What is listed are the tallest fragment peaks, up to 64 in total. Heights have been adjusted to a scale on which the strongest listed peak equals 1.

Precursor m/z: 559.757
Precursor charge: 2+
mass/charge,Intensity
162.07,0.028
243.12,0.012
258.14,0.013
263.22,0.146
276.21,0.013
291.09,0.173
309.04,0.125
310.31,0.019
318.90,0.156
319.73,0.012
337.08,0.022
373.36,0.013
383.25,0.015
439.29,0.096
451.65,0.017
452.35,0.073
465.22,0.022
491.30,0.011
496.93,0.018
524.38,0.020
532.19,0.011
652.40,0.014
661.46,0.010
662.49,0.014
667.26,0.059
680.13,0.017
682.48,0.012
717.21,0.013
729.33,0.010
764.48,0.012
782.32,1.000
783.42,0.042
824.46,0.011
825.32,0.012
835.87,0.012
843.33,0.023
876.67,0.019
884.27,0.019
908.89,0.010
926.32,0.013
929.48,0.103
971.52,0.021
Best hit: (ac)-FFDDIYEK (prob. 80%); another sequence or form (prob. 20%)
Ions assigned:
439.29	y3
667.26	y5
782.32	y6
929.48	y7
465.22	y7^2
337.08	b2
452.35	b3
843.33	b6
318.90	b2-18
162.07	a1
309.04	a2
783.42	y6 iso1

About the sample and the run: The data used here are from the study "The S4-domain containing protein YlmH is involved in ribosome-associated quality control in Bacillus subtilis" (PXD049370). The specimen is from Bacillus subtilis subsp. subtilis str. 168. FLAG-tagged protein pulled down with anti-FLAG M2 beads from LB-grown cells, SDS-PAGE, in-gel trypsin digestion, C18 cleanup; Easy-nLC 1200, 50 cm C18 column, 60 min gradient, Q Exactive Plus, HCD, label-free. Sample conditions: strain: 168; material: cells; medium: LB; extract: anti-FLAG affinity pull-down, in-gel tryptic digest. The proteins had been digested by trypsin. Data acquired on Q Exactive Plus. Expect fragment mass errors of up to 0.5 m/z.